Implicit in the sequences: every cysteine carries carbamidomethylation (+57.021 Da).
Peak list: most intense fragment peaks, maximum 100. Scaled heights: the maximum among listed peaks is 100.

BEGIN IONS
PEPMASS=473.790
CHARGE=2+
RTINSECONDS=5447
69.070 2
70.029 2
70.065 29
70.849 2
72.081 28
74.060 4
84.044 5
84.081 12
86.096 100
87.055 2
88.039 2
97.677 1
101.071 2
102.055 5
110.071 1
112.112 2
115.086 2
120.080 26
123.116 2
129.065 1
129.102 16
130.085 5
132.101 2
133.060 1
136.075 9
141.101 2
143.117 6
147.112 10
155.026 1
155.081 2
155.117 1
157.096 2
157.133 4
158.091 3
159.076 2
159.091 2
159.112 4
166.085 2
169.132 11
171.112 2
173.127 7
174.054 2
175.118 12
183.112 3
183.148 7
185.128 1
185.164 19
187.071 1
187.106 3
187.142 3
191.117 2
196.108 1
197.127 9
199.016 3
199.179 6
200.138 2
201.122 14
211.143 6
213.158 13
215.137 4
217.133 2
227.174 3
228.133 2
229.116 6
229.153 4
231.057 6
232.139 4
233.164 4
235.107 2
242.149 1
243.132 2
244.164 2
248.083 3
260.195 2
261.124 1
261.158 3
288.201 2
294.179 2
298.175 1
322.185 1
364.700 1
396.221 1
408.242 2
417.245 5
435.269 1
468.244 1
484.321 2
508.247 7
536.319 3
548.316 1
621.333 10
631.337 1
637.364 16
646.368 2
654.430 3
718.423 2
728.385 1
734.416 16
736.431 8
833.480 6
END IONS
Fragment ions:
175.118 → y1 +R
232.139 → y2 +G
508.247 → y4 +FE
621.333 → y5 +L
734.416 → y6 +I
833.480 → y7 +V
417.245 → y7++
213.158 → b2 +IV
158.091 → y1-NH3
408.242 → y7-H2O++
185.164 → a2
159.076 → int(EG-CO)
187.071 → int(EG)
199.179 → int(IL-CO)
227.174 → int(IL)
233.164 → int(LF-CO)
261.158 → int(LF)
72.081 → Imm-V
84.044 → Imm-E-H2O
86.096 → Imm-L/I
102.055 → Imm-E
120.080 → Imm-F
Rank 1: IVILFEGR
Certainty: 0.50
Close rivals: LVLLFEGR [0.50]

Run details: The peptides result from digestion with trypsin. Note that the data were acquired on Q Exactive Plus with HCD fragmentation.